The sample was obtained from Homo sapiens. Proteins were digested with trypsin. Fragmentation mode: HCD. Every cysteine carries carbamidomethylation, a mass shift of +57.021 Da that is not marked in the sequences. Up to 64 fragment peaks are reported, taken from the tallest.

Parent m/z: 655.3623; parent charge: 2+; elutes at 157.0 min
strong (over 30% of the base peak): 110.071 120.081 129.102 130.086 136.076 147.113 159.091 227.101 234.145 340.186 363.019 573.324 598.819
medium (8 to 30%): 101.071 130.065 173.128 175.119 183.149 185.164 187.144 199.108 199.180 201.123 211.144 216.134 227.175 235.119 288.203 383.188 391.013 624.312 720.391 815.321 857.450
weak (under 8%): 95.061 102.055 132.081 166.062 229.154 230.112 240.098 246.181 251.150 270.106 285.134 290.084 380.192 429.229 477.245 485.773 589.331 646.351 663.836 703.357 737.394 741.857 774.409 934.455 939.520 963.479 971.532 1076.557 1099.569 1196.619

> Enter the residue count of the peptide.
Residues: 11.

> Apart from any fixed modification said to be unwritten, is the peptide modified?
The answer is no.

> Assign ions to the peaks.
102.055 is Imm-E; 110.071 is Imm-H; 120.081 is Imm-F; 129.102 is y1-H2O; 130.086 is y1-NH3; 147.113 is y1; 183.149 is a2; 199.108 is int(PE-CO); 211.144 is b2; 216.134 is y2-H2O; 227.101 is int(PE); 234.145 is y2; 251.150 is int(IH); 285.134 is int(HF); 340.186 is b3; 380.192 is int(EIH); 429.229 is y7(2+); 477.245 is int(PEIH); 485.773 is y8(2+); 573.324 is y5; 598.819 is y10(2+); 624.312 is int(PEIHF); 646.351 is prec-H2O(2+); 703.357 is y6-NH3; 720.391 is y6; 737.394 is b6; 857.450 is y7; 1099.569 is y9; 1196.619 is y10

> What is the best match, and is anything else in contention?
IPEIHFPLESK, 99%

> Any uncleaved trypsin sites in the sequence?
None were missed.

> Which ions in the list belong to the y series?
y1, y2, y5, y6, y7, y8, y9 and y10.